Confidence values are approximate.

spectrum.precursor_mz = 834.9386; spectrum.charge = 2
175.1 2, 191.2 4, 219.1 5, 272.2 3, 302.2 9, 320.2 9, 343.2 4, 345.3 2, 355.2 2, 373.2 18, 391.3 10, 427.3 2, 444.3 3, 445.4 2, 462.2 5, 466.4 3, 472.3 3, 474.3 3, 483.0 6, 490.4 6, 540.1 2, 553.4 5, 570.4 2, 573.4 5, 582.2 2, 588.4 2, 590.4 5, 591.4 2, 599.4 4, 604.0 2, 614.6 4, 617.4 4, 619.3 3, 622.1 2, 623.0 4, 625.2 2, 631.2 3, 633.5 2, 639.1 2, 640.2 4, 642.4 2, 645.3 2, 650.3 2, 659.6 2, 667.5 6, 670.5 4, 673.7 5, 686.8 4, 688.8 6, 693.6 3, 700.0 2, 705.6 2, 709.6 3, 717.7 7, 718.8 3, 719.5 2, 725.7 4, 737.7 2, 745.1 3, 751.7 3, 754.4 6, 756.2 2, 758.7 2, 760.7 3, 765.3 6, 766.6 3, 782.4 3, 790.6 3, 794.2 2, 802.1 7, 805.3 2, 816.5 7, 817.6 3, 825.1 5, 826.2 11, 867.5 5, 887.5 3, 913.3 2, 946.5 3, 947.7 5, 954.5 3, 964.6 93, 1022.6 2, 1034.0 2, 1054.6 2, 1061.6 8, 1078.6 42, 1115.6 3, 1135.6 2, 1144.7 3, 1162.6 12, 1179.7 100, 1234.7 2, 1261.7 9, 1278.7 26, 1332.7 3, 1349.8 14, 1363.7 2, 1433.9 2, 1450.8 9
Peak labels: 175.1: y1 +R | 466.4: y3 +YK | 553.4: y4 +S | 667.5: y5 +N | 867.5: y7 +TV | 964.6: y8 +P | 1078.6: y9 +N | 1179.7: y10 +T | 590.4: y10(2+) | 1278.7: y11 +V | 1349.8: y12 +A | 1450.8: y13 +T | 219.1: b2 +AF | 320.2: b3 +T | 391.3: b4 +A | 490.4: b5 +V | 591.4: b6 +T | 946.5: y8-H2O | 1061.6: y9-NH3 | 1162.6: y10-NH3 | 1261.7: y11-NH3 | 1332.7: y12-NH3 | 302.2: b3-H2O | 373.2: b4-H2O | 472.3: b5-H2O | 573.4: b6-H2O | 191.2: a2 | 826.2: prec-H2O(2+)
Proposed sequence: AFTAVTNPTVNSYKR (prob. 0.99)
Modifications: none
Calculated mass: 1667.8631 Da
Error: -0.3 ppm
Intensity explained: 65%
Backbone bonds with an ion: 11 of 14
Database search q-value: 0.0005
Precursor neutral mass: 1667.863 Da
Residues whose order the peaks leave open: A1-F2, T9-V10, Y13-K14

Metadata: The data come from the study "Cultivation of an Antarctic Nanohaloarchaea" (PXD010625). Experimental condition: run type: fraction series; organism: Candidatus Nanohaloarchaeum antarcticus with Halorubrum lacusprofundi (enrichment co-culture); material: cells (whole cell protein extract); extract: SDS-PAGE gel slice, in-gel trypsin digest; fraction: gel slice 175-315 kDa. Protease used: trypsin. What were the spectra measured on? Orbitrap Fusion Lumos. Low-resolution MS/MS; allow 0.5 m/z on fragment masses.